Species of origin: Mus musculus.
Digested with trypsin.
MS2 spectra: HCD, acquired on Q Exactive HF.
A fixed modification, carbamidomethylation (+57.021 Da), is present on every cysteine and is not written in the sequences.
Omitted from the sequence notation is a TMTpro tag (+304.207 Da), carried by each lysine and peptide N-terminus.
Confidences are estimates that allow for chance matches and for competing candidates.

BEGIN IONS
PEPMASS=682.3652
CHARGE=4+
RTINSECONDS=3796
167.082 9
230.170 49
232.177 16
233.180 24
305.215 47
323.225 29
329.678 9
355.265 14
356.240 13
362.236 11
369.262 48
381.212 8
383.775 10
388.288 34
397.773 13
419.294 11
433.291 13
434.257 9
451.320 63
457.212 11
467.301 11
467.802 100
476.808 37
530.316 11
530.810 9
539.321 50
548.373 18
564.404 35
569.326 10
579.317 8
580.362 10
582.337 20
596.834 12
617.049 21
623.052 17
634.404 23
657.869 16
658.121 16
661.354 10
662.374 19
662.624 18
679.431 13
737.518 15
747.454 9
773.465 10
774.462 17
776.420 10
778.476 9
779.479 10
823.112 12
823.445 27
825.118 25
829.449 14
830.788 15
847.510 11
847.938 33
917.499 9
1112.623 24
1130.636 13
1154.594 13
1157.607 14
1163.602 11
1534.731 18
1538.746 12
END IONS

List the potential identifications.
GKAS[+79.9663]PFEEDQNRDLK 0.99

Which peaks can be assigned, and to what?
intact tag (305.215), b(1) (362.236), b(2)++ (397.773), b(3)++ (433.291), y(1) (451.320), b(4)-H3PO4++ (467.802), y(6)-H2O++ (530.316), y(6)-NH3++ (530.810), y(6)++ (539.321), y(2) (564.404), y(7)++ (596.834), parent-H3PO4++++ (657.869), parent-H3PO4++++ isotope (658.121), y(8)++ (661.354), y(3) (679.431), b(9)-H3PO4++ (776.420), y(11)++ (847.938)